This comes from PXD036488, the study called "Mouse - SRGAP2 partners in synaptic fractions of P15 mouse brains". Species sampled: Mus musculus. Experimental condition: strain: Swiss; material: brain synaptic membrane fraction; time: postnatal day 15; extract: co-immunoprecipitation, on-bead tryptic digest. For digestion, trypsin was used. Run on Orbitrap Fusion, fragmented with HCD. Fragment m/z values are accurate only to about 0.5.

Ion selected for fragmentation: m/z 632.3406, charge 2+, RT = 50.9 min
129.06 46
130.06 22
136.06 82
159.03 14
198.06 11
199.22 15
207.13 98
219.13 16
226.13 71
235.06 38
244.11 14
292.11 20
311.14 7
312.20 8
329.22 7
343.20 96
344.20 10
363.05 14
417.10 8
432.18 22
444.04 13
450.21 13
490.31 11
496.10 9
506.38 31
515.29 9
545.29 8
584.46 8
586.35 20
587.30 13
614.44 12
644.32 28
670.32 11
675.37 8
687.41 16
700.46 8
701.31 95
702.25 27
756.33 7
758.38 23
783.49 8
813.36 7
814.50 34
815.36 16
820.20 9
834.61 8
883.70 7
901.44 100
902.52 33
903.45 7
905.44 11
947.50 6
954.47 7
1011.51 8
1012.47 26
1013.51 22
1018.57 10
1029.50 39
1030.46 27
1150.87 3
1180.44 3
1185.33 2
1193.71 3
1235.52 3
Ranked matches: {"AYQSLGGPFPKV": 0.99}
Elemental formula: C60H90N14O16 | Monoisotopic mass: 1262.6659 Da | Precursor mass error: +0.6 ppm | From protein: Neurosecretory protein VGF (Vgf, Q0VGU4) | Residues: 271-282 | Taxon: Mus musculus | Specificity: one end was not made by the enzyme
Identified fragments:
136.06: Imm-Y
207.13: a2
235.06: b2
343.20: y3
363.05: b3
432.18: b4-H2O
450.21: b4
490.31: y4
506.38: y10-H2O^2+
515.29: y10^2+
545.29: b5-H2O
587.30: y5
644.32: y6
701.31: y7
702.25: y7 isotope
756.33: b8-H2O
814.50: y8
815.36: y8 isotope
901.44: y9
902.52: y9 isotope
1011.51: y10-H2O
1012.47: y10-NH3
1018.57: b10
1029.50: y10
1030.46: y10 isotope